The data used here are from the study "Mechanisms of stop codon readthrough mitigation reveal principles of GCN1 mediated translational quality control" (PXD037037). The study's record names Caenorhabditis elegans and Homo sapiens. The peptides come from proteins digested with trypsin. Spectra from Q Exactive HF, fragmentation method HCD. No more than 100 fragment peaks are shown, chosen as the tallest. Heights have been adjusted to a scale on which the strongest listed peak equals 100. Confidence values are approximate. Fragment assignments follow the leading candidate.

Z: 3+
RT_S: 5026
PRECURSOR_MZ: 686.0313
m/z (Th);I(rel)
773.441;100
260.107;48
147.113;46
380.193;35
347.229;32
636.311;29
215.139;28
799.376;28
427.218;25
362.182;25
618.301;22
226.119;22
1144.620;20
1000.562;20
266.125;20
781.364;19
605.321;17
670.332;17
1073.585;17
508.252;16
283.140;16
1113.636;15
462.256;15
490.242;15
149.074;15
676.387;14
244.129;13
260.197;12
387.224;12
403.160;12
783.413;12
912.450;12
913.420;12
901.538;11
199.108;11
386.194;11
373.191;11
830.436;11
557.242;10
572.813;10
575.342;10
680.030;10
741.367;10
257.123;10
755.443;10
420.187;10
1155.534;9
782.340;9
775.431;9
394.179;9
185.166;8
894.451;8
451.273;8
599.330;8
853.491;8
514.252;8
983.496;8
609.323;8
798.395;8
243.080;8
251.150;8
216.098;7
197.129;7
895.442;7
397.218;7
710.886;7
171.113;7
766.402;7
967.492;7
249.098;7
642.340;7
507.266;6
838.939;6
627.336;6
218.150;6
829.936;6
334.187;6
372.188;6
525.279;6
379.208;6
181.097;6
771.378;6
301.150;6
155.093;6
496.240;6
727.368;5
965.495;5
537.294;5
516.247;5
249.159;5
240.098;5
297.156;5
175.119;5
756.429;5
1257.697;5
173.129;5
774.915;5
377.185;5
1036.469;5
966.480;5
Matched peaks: 147.11 (y1 +K) | 260.20 (y2 +L) | 347.23 (y3 +S) | 462.26 (y4 +D) | 575.34 (y5 +L) | 676.39 (y6 +T) | 773.44 (y7 +P) | 387.22 (y7++) | 901.54 (y8 +K) | 451.27 (y8++) | 1073.59 (y10 +GD) | 537.29 (y10++) | 1144.62 (y11 +A) | 572.81 (y11++) | 1257.70 (y12 +L) | 710.89 (y13++ +Y) | 774.92 (y14++ +Q) | 838.94 (y15++ +Q) | 605.32 (y16+++ +H) | 380.19 (b3 +ELH) | 508.25 (b4 +Q) | 636.31 (b5 +Q) | 799.38 (b6 +Y) | 912.45 (b7 +L) | 983.50 (b8 +A) | 1155.53 (b10 +GD) | 741.37 (b13++ +KPT) | 766.40 (y14-NH3++) | 829.94 (y15-H2O++) | 830.44 (y15-NH3++) | 362.18 (b3-H2O) | 490.24 (b4-H2O) | 618.30 (b5-H2O) | 781.36 (b6-H2O) | 782.34 (b6-NH3) | 894.45 (b7-H2O) | 965.50 (b8-H2O) | 966.48 (b8-NH3) | 215.14 (a2) | 771.38 (a6) | 680.03 (precursor-H2O+++) | 171.11 (int. PT-CO) | 181.10 (int. PT-H2O) | 199.11 (int. PT) | 244.13 (int. DK) | 251.15 (int. LH) | 257.12 (int. QQ) | 266.13 (int. HQ) | 301.15 (int. GDK) | 372.19 (int. AGDK) | 379.21 (int. LHQ) | 420.19 (int. QQY) | 427.22 (int. PTLD) | 507.27 (int. LHQQ) | 514.25 (int. PTLDS) | 557.24 (int. HQQY) | 627.34 (int. PTLDSL)
Sequence: ELHQQYLAGDKPTLDSLK (0.99)
PTMs: none; Molecular formula: C91H146N24O30; Calculated mass: 2055.0637 Da; Mass error: +4.1 ppm; Explained intensity: 67%; Cleavages seen: 15 of 17; Source protein: Fatty-acid and retinol-binding protein 2 (far-2, P34383); Location: 119-136; Observed mass: 2055.072 Da